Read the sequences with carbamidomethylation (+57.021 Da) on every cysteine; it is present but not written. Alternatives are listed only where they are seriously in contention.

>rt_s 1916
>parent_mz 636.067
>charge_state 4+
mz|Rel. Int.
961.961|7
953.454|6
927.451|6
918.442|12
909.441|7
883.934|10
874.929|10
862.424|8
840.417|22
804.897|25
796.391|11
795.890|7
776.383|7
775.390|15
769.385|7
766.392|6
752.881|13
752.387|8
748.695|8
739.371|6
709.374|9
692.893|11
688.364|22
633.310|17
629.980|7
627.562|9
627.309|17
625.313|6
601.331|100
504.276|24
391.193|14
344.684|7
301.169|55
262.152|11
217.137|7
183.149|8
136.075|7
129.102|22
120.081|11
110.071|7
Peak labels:
y5 601.331
y5++ 301.169
b15++ 804.897
b4 504.276
b16++ 840.417
y6 688.364
b5 633.310
y7 775.390
y3 391.193
b18-H2O++ 918.442
y2 262.152
b15-NH3++ 796.391
b17++ 883.934
b17-H2O++ 874.929
y8 862.424
b19-H2O++ 961.961
b15-H2O++ 795.890
immonium H 110.071
b14++ 769.385
y6++ 344.684
a2 217.137
b18++ 927.451
Hits: {"MLKMEPLNSTHPGTAASSSPLESR": "fairly high"}
Chemical formula: C106H177N31O37S2 | Cleavages seen: 10 of 23 | Neutral mass: 2540.239 Da | Residues the ladder does not order: M1-M4, P6-T14, P20-L21, S23-R24

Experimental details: The sample: run type: standard. Fragmentation used: HCD. The peptides are synthetic standards.